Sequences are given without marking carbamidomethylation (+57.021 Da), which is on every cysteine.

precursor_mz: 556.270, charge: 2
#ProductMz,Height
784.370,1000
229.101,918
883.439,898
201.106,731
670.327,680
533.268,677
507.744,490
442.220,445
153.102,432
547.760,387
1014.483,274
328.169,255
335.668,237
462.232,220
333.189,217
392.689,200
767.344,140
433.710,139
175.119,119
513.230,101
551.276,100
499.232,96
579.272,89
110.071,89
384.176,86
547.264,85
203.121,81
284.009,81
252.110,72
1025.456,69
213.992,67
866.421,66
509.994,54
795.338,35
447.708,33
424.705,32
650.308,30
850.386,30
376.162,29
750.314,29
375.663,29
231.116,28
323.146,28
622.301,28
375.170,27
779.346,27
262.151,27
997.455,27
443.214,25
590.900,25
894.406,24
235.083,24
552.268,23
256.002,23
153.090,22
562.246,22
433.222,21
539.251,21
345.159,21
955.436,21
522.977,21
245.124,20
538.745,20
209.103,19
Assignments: 110.071 = immonium H | 175.119 = y1 | 201.106 = a2 | 203.121 = internal MV-CO | 209.103 = internal HA | 229.101 = b2 | 231.116 = internal MV | 245.124 = y2-NH3 | 252.110 = internal NH | 262.151 = y2 | 323.146 = internal NHA | 328.169 = b3 | 333.189 = y3 | 335.668 = y6++ | 345.159 = internal MVN | 384.176 = y7-NH3++ | 392.689 = y7++ | 433.222 = y8-H2O++ | 433.710 = y8-NH3++ | 462.232 = y4 | 499.232 = y9-NH3++ | 507.744 = y9++ | 533.268 = y5 | 547.264 = prec-H2O++ | 547.760 = prec-NH3++ | 551.276 = a5 | 562.246 = b5-NH3 | 579.272 = b5 | 650.308 = b6 | 670.327 = y6 | 767.344 = y7-NH3 | 779.346 = b7 | 784.370 = y7 | 850.386 = b8 | 866.421 = y8-NH3 | 883.439 = y8 | 997.455 = y9-NH3 | 1014.483 = y9
Candidates, best first:
1. PMVNHAEASR [0.99]
Mods: none | Calculated monoisotopic mass: 1110.5240 Da | Intensity explained: 83% | Backbone bonds with an ion: 9 of 9 | Source protein: Cryptochrome-1 (CRY1, Q16526) | Location: 469-478 | Taxon: Homo sapiens

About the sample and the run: The biological source of the sample is Homo sapiens. The protease here was trypsin. Note that fragmentation was by HCD.